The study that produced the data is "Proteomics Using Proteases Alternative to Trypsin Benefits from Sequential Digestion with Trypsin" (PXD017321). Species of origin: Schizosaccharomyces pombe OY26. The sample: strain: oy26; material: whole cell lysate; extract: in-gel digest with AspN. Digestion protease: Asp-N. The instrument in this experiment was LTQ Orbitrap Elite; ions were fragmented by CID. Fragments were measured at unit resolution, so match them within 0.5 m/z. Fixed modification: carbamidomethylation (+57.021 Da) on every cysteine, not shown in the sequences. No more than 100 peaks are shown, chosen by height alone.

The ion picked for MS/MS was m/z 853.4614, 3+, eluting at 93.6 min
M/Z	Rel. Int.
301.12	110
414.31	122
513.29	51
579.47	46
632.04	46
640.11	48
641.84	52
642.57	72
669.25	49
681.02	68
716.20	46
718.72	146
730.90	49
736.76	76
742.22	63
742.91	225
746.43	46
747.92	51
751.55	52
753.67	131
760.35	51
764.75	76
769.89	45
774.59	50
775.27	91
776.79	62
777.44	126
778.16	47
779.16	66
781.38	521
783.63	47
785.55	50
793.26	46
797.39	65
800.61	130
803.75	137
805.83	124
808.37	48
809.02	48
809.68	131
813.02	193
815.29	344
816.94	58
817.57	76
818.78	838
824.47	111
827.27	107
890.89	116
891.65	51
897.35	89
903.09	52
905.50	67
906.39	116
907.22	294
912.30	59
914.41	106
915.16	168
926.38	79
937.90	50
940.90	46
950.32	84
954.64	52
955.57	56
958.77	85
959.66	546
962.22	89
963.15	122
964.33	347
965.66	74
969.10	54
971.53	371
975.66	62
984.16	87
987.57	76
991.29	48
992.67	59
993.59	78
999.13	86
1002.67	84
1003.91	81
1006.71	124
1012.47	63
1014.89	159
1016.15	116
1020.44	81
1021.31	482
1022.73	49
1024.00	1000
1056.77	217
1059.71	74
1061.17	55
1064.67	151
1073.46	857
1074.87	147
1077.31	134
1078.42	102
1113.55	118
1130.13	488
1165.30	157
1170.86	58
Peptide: DNALVEHFIQEFKRKQKIDIS 0.99
PTMs: none
Formula: C115H184N32O34
Precursor mass error: -1.1 ppm
Explained intensity: 36%
Protein: Ribosome-associated molecular chaperone sks2 (sks2, Q10284)
Protein's organism: Schizosaccharomyces pombe
Measured neutral mass: 2557.362 Da
Residues whose order the peaks leave open: E6-H7, I9-E11, F12-K13, R14-Q16, D19-I20
Fragment ions:
987.57 y8
632.04 y10^2+
816.94 y13^2+
890.89 y14^2+
1024.00 y16^2+
1073.46 y17^2+
1130.13 y18^2+
753.67 y18^3+
1165.30 y19^2+
815.29 y20^3+
301.12 b3
414.31 b4
513.29 b5
926.38 b8
992.67 b16^2+
1056.77 b17^2+
1113.55 b18^2+
818.78 b20^3+
777.44 b13-H2O^2+ or y19^3+